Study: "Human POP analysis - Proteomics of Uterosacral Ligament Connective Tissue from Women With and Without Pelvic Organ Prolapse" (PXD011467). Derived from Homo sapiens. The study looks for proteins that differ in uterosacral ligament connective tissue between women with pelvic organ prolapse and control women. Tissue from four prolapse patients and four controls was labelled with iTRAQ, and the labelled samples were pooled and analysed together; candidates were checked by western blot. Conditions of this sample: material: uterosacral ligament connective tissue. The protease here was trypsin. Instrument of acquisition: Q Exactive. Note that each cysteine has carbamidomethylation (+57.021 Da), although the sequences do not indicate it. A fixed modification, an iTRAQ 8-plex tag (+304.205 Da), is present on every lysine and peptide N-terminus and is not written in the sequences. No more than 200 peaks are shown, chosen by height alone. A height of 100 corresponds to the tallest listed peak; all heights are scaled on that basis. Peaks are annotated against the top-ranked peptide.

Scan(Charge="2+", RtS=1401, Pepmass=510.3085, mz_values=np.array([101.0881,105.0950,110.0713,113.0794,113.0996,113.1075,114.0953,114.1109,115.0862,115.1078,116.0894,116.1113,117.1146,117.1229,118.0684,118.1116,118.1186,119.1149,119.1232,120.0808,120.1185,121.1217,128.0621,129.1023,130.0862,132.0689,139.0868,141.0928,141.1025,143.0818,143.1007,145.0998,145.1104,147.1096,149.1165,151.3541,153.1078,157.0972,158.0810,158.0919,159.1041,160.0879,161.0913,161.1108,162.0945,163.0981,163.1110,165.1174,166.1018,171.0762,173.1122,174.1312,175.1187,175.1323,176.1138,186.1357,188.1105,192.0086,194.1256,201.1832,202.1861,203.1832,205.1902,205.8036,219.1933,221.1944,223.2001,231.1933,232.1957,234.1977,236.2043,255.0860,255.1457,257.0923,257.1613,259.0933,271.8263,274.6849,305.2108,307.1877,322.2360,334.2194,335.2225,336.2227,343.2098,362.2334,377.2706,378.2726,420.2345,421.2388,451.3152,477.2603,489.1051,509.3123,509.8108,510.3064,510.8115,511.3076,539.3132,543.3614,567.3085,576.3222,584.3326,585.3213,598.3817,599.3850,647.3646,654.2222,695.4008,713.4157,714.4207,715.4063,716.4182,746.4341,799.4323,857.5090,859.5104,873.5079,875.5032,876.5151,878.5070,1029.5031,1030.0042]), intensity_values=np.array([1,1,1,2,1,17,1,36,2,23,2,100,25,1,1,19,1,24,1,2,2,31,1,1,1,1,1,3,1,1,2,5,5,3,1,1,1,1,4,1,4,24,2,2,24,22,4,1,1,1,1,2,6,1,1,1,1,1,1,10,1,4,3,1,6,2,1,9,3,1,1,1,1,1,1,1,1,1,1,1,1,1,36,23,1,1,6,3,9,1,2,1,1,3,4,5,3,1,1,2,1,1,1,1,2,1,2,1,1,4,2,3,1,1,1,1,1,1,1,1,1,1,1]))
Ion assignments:
  175.1187 y1 +R
  543.3614 y5
  362.2334 b1 +G
  477.2603 b2 +D
  647.3646 b4 +VA
  746.4341 b5 +V
  158.0919 y1-NH3
  257.1613 y2-NH3
  510.3064 precursor++
  305.2108 intact tag
  113.1075 tag reporter
  114.1109 tag reporter
  115.1078 tag reporter
  116.1113 tag reporter
  117.1146 tag reporter
  117.1229 tag reporter
  118.1116 tag reporter
  118.1186 tag reporter
  119.1149 tag reporter
  120.1185 tag reporter
  121.1217 tag reporter
  510.8115 precursor++ isotope
Assignment: GDVAVVR - 90%
PTMs: only the fixed ones
Molecular formula: C37[13C]7H78N13[15N]O13
Calculated monoisotopic mass: 1018.6078 Da
Cleavages seen: 5 of 6
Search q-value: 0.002